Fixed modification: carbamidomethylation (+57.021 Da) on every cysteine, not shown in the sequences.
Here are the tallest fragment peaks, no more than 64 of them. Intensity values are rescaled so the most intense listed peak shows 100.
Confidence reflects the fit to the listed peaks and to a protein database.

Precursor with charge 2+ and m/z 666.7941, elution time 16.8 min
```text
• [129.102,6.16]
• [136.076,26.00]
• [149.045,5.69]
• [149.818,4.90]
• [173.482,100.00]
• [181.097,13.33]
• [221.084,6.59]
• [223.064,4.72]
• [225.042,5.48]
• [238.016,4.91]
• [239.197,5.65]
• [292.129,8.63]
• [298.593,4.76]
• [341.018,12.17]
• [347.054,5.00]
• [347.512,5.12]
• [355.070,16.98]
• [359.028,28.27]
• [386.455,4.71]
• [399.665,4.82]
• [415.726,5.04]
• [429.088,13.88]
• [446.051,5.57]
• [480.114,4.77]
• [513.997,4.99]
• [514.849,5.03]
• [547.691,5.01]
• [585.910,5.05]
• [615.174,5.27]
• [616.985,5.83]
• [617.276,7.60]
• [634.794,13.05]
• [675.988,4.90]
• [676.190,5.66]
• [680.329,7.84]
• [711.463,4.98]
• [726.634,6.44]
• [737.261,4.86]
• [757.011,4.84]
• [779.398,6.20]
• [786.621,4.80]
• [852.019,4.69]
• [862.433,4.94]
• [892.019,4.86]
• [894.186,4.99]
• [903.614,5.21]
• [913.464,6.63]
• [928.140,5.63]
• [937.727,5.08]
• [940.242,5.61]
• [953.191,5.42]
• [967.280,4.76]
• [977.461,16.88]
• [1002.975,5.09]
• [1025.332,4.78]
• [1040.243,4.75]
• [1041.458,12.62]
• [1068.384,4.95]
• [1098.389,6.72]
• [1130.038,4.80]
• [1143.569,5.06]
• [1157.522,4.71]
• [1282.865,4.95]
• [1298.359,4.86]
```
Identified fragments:
680.329: y5
779.398: y6 +V
1041.458: y8 +DM[Oxidation]
292.129: b2 +YQ
129.102: y1-H2O
862.433: y7-CH4SO
977.461: y8-CH4SO
634.794: precursor-CH4SO 2+
136.076: imm(Y)
Peptide: YQDM[Oxidation]VEEM[Oxidation]KK (highly likely, 90%)
Modifications: oxidation on M4 and oxidation on M8 | Error: -0.1 ppm | Intensity explained: 19% | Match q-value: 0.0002 | Source protein: 14-3-3-like protein (erb14, Q7X7A7) | Species: Chlamydomonas reinhardtii | Measured neutral mass: 1331.574 Da | Residues whose order the peaks leave open: Y1-Q2, D3-M4, E6-K10

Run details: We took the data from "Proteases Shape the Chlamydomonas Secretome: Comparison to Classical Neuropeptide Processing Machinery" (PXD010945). This sample is of Chlamydomonas reinhardtii origin. Sample details: material: soluble secretome of mating gametes; extract: SDS-PAGE gel slice, tryptic digest. The proteins had been digested by trypsin. Setup: Orbitrap Fusion, HCD.